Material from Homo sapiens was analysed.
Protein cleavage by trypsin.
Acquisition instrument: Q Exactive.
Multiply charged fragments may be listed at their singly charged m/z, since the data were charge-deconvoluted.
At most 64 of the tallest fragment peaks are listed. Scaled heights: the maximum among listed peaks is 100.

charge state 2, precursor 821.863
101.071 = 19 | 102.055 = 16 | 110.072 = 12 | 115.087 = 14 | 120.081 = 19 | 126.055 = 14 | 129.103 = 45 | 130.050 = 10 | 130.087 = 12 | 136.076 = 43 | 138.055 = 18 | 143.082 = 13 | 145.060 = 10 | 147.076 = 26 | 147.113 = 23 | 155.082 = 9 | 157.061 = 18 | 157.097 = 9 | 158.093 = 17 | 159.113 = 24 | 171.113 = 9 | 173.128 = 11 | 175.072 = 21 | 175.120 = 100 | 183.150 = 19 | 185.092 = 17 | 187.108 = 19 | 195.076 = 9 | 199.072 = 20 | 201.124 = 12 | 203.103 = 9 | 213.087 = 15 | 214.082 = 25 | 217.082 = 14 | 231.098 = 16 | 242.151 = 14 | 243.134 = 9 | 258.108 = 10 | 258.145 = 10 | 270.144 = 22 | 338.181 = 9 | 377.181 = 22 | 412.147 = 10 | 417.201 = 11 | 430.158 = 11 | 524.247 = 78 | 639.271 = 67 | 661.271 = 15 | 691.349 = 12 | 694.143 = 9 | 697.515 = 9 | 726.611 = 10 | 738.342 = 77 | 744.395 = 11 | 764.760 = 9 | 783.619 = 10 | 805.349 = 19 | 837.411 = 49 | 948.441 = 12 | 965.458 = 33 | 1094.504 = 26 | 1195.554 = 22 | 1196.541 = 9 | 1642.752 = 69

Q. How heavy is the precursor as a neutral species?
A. 1641.711 Da; that is (m/z − 1.00728) times 2.

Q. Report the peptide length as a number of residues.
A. Residue count: 15.

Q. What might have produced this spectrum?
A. SSGSETEQVVDFSDR (0.99)

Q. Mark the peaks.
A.
ion	m/z
y1	175.120
y4	524.247
y6	738.342
y5	639.271
y7	837.411
y8	965.458
y9	1094.504
a2	147.076
b3-H2O	214.082
y10	1195.554
y3	377.181
b2	175.072
internal-SE-H2O	199.072
immonium Q	101.071
immonium F	120.081
b2-H2O	157.061
y1-NH3	158.093
internal-ET	231.098
immonium E	102.055
internal-ET-H2O	213.087
internal-SE	217.082
y8-NH3	948.441
b5-H2O	430.158
internal-SG	145.060
internal-EQ	258.108
internal-ET-CO	203.103